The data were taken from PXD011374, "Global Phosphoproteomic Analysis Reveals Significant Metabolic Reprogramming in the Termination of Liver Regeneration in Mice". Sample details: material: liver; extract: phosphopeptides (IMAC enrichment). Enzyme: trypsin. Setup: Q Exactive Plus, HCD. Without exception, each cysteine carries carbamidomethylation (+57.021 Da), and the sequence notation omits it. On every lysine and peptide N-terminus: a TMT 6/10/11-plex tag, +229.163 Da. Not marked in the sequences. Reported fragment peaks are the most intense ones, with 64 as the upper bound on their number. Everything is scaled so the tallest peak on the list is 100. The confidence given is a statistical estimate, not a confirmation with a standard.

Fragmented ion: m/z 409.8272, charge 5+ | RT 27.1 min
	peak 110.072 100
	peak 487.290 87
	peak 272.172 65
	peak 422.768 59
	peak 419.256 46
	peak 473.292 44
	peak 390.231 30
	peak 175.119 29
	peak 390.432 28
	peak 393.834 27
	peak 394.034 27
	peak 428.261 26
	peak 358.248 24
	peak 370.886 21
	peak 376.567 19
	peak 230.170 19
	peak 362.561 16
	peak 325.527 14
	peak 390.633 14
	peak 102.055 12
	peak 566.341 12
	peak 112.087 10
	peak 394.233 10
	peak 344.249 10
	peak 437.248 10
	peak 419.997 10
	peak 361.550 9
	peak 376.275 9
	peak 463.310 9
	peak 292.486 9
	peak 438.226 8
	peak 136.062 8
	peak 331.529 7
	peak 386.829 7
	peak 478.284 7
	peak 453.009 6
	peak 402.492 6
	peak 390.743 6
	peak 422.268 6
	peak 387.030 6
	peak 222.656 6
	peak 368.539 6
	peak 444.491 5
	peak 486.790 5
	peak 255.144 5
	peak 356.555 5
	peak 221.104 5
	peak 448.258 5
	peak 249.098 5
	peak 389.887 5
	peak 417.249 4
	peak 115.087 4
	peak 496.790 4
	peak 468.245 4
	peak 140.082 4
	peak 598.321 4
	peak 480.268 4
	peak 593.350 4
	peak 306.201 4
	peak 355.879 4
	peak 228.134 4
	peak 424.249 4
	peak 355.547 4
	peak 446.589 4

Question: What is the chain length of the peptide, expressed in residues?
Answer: Number of residues: 14.

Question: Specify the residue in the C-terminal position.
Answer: R, arginine.

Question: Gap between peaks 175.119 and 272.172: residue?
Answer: The residue mass of proline (P) is 97.053, which matches the gap of 97.053.

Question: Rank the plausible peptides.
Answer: GAKEEHGGLIRS[Phospho]PR
Match probability: 0.99

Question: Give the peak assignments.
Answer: 175.119: y1 | 272.172: y2 | 468.245: y8++ | 358.248: b3++ | 422.768: b4++ | 487.290: b5++ | 370.886: b6+++ | 389.887: b7+++ | 446.589: b9+++ | 255.144: y2-NH3 | 390.743: y7-H3PO4++ | 419.256: y8-H3PO4++ | 478.284: b5-H2O++ | 390.231: prec-H3PO4^5 | 228.134: int GGL | 102.055: immonium E | 110.072: immonium H | 112.087: immonium R-NH3 | 230.170: tag ion | 390.432: prec-H3PO4^5 isotope | 390.633: prec-H3PO4^5 2nd isotope

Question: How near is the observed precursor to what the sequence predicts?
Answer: Theoretical m/z = 409.8270, thus error = +0.6 ppm.

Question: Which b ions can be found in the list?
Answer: b3, b4, b5, b6, b7 and b9.